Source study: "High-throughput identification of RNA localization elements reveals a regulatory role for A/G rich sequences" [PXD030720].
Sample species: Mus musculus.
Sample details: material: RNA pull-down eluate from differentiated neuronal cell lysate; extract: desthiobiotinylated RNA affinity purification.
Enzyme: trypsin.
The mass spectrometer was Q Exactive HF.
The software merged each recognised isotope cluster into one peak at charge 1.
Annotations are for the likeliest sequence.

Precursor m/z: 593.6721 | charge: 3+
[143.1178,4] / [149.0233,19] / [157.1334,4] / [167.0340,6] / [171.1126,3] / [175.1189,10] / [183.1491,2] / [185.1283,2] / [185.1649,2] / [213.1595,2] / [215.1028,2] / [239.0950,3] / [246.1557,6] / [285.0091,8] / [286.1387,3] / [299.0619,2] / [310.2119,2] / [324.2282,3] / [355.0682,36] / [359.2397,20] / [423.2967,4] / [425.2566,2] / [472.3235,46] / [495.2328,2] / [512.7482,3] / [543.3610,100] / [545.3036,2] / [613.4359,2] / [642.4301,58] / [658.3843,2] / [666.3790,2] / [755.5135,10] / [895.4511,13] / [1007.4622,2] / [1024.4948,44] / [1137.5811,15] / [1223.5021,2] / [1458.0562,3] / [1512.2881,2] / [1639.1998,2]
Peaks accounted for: 143.12 = internal VA-CO; 157.13 = internal AI-CO; 171.11 = internal VA; 175.12 = y1+; 183.15 = a2+; 185.13 = internal AI; 185.16 = internal IV-CO; 213.16 = internal IV; 246.16 = y2+; 310.21 = internal PIV; 324.23 = b3+; 359.24 = y3+; 423.30 = b4+; 472.32 = y4+; 543.36 = y5+; 642.43 = y6+; 666.38 = b6+; 755.51 = y7+; 895.45 = b8+; 1007.46 = b9-NH3+; 1024.49 = b9+; 1137.58 = b10+
Best hit: LPIVNENDELVAIIAR
Conf.: 95%
Modified residues: none
Theoretical neutral mass: 1777.9938 Da
Error: +0.4 ppm
Intensity explained: 78%
Bonds covered: 11 of 15
Organism: Mus musculus
Observed mass: 1777.994 Da
Order not fixed by the main ion series: L1-I3, N5-E6, N7-D8